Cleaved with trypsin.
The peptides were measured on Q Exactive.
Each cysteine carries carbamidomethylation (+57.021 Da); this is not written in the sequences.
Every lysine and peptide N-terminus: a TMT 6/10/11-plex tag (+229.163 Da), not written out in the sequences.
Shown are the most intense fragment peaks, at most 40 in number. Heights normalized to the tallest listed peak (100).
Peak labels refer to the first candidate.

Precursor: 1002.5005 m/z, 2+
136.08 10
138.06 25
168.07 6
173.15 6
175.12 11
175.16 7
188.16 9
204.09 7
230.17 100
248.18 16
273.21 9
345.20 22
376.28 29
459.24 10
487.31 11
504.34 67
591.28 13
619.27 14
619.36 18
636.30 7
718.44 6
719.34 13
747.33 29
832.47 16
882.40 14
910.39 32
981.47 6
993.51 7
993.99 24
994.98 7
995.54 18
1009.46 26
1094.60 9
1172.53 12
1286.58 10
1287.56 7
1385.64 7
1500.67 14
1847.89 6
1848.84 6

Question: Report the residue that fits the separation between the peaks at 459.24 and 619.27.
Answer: Observed difference: 160.03. Matching residue: cysteine (C) with carbamidomethylation. Residue mass: 160.03.

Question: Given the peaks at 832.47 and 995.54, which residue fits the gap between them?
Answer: Taking the difference yields 163.07, in agreement with tyrosine (Y), residue mass 163.06.

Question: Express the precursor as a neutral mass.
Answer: From (m/z − 1.00728) × 2 we get 2002.986 Da.

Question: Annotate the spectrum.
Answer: y1 376.28, y2 504.34, y3 619.36, y4 718.44, y5 832.47, y6 995.54, y7 1094.60, b1 345.20, b2 459.24, b3 619.27, b4 747.33, b5 910.39, b6 1009.46, b7 1172.53, b8 1286.58, b9 1385.64, b10 1500.67, y2-NH3 487.31, a3 591.28, a4 719.34, a5 882.40, a6 981.47, prec-NH3^2 993.99, imm(Y) 136.08, whole tag 230.17

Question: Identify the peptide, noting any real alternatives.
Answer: DNCQYVYNVDQK, 0.99

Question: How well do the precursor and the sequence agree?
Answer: The m/z calculates to 1002.4985, so the error is +2.0 ppm.

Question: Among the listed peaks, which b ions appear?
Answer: b1, b2, b3, b4, b5, b6, b7, b8, b9 and b10.

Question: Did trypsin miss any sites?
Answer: No.

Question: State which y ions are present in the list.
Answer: y1, y2, y3, y4, y5, y6 and y7.